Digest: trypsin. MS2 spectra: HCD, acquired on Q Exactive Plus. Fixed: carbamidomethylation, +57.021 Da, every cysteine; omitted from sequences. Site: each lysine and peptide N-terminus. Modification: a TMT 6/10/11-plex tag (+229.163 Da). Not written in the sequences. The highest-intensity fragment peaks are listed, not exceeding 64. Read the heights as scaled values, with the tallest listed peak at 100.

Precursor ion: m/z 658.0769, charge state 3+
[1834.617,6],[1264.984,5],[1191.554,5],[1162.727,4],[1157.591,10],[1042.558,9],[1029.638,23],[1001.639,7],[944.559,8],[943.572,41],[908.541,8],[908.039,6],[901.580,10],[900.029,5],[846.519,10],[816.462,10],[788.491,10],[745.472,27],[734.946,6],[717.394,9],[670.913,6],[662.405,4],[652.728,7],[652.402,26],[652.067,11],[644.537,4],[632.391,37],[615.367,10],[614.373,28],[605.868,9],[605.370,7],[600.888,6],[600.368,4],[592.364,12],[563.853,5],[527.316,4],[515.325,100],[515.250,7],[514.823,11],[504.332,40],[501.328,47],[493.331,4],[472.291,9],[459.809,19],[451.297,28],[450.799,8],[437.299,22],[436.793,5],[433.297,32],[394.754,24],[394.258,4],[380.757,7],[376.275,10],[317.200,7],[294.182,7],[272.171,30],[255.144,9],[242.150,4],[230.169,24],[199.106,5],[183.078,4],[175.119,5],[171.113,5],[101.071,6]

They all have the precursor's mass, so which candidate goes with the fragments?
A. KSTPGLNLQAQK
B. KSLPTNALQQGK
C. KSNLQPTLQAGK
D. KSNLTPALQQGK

Option C: KSNLQPTLQAGK. The matched b and y ions number 3 for A, 3 for B, 18 for C and 6 for D.

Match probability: 99%
Fragment annotation:
mz,ion
376.275,y1
433.297,y2
504.332,y3
632.391,y4
745.472,y5
846.519,y6
943.572,y7
472.291,y7 2+
788.491,b3
394.754,b3 2+
901.580,b4
451.297,b4 2+
1029.638,b5
515.325,b5 2+
563.853,b6 2+
614.373,b7 2+
670.913,b8 2+
734.946,b9 2+
615.367,y4-NH3
527.316,y8-H2O 2+
605.370,b7-H2O 2+
605.868,b7-NH3 2+
662.405,b8-NH3 2+
652.067,p-H2O 3+
652.402,p-NH3 3+
171.113,int PT-CO
199.106,int PT
242.150,int LQ
101.071,Q immonium
230.169,intact tag